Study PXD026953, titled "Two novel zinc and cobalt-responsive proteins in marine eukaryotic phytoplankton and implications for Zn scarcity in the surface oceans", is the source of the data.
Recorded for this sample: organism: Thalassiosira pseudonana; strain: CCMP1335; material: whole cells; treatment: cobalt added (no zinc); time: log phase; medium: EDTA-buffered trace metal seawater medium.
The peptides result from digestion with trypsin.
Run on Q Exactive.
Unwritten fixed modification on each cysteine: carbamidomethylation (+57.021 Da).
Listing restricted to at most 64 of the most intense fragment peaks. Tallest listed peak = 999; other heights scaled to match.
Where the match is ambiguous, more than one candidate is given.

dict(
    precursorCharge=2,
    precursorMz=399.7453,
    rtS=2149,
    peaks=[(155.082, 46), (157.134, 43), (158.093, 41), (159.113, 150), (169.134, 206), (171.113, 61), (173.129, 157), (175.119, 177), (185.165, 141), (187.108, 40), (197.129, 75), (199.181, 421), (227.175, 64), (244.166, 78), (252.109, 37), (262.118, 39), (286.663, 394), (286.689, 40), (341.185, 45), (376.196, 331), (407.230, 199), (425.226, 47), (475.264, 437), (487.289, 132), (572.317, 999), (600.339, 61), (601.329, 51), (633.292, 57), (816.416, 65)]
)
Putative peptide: LLPVNSR - good
Chemical formula: C35H63N11O10
Precursor error: +0.1 ppm
Matched intensity: 68%
Protein match: Proteasome subunit beta (PSB_3, B8LBU0)
Protein positions: 69-75
Observed mass: 797.476 Da
Annotated peaks: y1-NH3 at 158.09, internal PV-CO at 169.13, y1 at 175.12, internal PV at 197.13, a2 at 199.18, b2 at 227.18, y5(2+) at 286.66, y3 at 376.20, y4 at 475.26, y5 at 572.32